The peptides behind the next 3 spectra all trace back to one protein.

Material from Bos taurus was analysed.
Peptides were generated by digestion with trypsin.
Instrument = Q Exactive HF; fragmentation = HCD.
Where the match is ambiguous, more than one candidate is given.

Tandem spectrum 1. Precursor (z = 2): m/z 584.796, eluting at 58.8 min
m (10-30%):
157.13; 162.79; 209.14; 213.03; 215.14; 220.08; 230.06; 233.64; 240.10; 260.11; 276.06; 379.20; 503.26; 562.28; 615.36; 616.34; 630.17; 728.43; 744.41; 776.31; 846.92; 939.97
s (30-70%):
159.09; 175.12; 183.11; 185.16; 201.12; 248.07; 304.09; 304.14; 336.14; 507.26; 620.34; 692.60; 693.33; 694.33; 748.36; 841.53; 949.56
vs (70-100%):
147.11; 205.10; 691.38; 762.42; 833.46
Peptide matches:
1. FGMAAALAGTMK | 0.99
What each peak is:
147.11 → y1
379.20 → y3
507.26 → y5
620.34 → y6
691.38 → y7
762.42 → y8
833.46 → y9
205.10 → b2
336.14 → b3
744.41 → y8-H2O
260.11 → int GMA

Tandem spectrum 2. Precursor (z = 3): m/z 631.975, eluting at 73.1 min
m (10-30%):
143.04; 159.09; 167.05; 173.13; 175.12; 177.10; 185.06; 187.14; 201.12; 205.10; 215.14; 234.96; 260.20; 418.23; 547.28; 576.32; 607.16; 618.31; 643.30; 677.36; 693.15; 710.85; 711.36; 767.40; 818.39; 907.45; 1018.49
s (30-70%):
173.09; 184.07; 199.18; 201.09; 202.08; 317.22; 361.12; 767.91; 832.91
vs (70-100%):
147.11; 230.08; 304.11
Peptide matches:
1. NDMLERVEETTMQGLK | 0.99
What each peak is:
147.11 → y1
260.20 → y2
317.22 → y3
576.32 → y5
677.36 → y6
907.45 → y8
710.85 → y12²⁺
767.40 → y13²⁺
832.91 → y14²⁺
230.08 → b2
361.12 → b3
1018.49 → y9-H2O
202.08 → a2
767.91 → y13²⁺ 13C

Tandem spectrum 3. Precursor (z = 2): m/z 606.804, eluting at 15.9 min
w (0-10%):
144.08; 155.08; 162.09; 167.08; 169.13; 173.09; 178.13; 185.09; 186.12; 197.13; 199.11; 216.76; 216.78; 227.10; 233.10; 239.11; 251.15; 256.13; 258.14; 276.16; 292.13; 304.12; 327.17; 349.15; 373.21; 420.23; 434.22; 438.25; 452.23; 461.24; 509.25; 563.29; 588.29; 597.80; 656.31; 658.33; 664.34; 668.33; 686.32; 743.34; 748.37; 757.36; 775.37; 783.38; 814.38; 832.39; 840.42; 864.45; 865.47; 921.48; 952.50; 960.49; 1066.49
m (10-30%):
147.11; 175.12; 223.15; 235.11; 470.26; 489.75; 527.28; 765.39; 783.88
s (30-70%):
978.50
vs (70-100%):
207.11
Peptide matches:
1. SFGGVTHGPPEK | 0.99
What each peak is:
147.11 → y1
276.16 → y2
373.21 → y3
470.26 → y4
527.28 → y5
664.34 → y6
765.39 → y7
864.45 → y8
921.48 → y9
461.24 → y9²⁺
978.50 → y10
489.75 → y10²⁺
563.29 → y11²⁺
235.11 → b2
292.13 → b3
349.15 → b4
686.32 → b7
743.34 → b8
1066.49 → b11
258.14 → y2-H2O
452.23 → y9-H2O²⁺
960.49 → y10-H2O
207.11 → a2
658.33 → a7
597.80 → precursor-H2O²⁺
155.08 → int GP
199.11 → int PE-CO
227.10 → int PE
239.11 → int TH

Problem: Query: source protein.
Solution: Very long-chain specific acyl-CoA dehydrogenase, mitochondrial (ACADVL, P48818).

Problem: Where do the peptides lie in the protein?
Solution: NDMLERVEETTMQGLK (122-137), SFGGVTHGPPEK (287-298), FGMAAALAGTMK (342-353).

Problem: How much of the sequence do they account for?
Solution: Covered: 40 of 655 residues = 6%.